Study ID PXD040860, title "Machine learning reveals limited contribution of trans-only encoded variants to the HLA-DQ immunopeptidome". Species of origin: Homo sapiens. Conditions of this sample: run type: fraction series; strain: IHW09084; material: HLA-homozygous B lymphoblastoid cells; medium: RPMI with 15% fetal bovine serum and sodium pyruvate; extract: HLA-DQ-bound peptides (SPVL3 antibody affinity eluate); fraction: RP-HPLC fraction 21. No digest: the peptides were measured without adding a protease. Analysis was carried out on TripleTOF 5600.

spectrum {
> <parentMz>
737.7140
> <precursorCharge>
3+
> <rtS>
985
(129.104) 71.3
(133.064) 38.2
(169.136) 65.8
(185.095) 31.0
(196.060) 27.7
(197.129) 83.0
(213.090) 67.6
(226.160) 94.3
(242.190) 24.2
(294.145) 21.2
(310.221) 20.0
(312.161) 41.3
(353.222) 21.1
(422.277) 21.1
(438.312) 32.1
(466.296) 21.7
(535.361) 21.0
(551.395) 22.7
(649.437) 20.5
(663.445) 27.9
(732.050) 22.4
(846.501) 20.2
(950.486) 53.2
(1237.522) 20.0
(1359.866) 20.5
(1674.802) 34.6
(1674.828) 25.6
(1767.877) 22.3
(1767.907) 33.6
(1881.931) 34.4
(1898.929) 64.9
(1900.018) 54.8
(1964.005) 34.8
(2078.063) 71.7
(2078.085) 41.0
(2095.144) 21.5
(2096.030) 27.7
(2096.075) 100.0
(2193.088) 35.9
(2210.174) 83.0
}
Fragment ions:
1237.522: y10
1674.828: y14
950.486: y16²⁺
2096.075: y18
213.090: b2
312.161: b3
846.501: b8
1964.005: b17
1881.931: y16-H2O
2078.085: y18-H2O
294.145: b3-H2O
185.095: a2
732.050: precursor-NH3³⁺
422.277: internal PVPK
535.361: internal PKPVI
Best candidate: DPVPKPVIKIEKIEDM[+15.9949]DDN (prob. 90%)
Elemental formula: C96H159N23O34S | Theoretical neutral mass: 2210.1141 Da | Mass error: +2.8 ppm | Share of listed intensity explained: 35% | Backbone bonds with an ion: 7 of 18 | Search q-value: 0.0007 | Protein's organism: Homo sapiens | Neutral mass: 2210.120 Da | Order not shown by the fragments: P4-K5, P6-I8, I10-D17, D18-N19